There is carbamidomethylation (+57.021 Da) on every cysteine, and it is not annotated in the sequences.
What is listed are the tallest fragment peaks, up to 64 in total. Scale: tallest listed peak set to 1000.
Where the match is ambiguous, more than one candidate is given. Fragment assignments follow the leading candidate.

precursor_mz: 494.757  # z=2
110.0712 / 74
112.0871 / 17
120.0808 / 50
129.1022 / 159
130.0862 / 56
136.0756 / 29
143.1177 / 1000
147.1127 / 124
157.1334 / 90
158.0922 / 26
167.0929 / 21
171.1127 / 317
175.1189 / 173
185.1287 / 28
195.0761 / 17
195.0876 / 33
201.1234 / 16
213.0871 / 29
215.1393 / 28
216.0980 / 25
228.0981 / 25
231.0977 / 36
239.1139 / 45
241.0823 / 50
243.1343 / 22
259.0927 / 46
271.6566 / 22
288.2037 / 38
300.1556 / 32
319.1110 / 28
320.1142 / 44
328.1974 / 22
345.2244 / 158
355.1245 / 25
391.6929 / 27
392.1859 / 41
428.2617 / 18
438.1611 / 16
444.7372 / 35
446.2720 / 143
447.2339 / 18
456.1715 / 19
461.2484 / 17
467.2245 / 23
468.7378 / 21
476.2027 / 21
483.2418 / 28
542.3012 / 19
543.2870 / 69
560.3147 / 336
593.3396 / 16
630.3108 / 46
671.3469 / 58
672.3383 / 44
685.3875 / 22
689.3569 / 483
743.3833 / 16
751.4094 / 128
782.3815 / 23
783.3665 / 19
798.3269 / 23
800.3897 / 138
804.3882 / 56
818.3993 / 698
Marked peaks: Imm-R-NH3 (112.0871), a2 (143.1177), y1-NH3 (158.0922), b2 (171.1127), y1 (175.1189), internal LE-CO (215.1393), internal NT (216.0980), internal EE-CO (231.0977), internal EE-H2O (241.0823), internal LE (243.1343), internal EE (259.0927), y5-H2O 2+ (271.6566), y2 (288.2037), b3 (300.1556), y3-NH3 (328.1974), y3 (345.2244), y4-H2O (428.2617), y4 (446.2720), y5-H2O (542.3012), y5-NH3 (543.2870), y5 (560.3147), y6-H2O (671.3469), y6 (689.3569), y7-H2O (800.3897), y7 (818.3993)
Candidates, best first:
1. GLEENTGLR (prob. 99%)
PTMs: none
Chemical formula: C40H69N13O16
Backbone bonds with an ion: 7 of 8
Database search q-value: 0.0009
Neutral mass: 987.499 Da
Residues the ladder does not order: G1-L2

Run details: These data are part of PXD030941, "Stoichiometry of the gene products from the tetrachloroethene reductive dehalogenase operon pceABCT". The sample was prepared from Dehalobacter restrictus. Protease: trypsin. Instrument and fragmentation method: Orbitrap Exploris 480, HCD.